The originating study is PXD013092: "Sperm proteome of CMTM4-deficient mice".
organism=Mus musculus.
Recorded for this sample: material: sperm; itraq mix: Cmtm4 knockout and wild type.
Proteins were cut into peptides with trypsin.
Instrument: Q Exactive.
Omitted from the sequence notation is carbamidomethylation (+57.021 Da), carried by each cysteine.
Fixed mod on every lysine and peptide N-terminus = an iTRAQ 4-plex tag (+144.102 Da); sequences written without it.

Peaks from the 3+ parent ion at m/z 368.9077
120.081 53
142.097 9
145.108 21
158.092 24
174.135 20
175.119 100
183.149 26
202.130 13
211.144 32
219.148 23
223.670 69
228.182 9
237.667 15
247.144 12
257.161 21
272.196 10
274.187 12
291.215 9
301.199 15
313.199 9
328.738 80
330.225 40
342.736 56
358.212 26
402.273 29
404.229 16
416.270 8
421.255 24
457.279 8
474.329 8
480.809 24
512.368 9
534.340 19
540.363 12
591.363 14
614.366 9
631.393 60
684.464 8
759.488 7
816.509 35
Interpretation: GKPLFVR [0.99]
Precursor error: -4.2 ppm
Matched intensity: 62%
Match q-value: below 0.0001
Measured neutral mass: 1103.701 Da
Annotated peaks:
175.119  y1
631.393  y5
342.736  b4++
120.081  imm. F
211.144  internal PL
183.149  internal PL-CO
358.212  internal PLF
421.255  y3
158.092  y1-NH3
219.148  internal FV-CO
145.108  intact tag
257.161  y2-NH3
174.135  a1
534.340  y4
404.229  y3-NH3
237.667  b2++
202.130  b1
247.144  internal FV
274.187  y2
614.366  y5-NH3
474.329  b2
684.464  b4
416.270  b5++
457.279  internal PLFV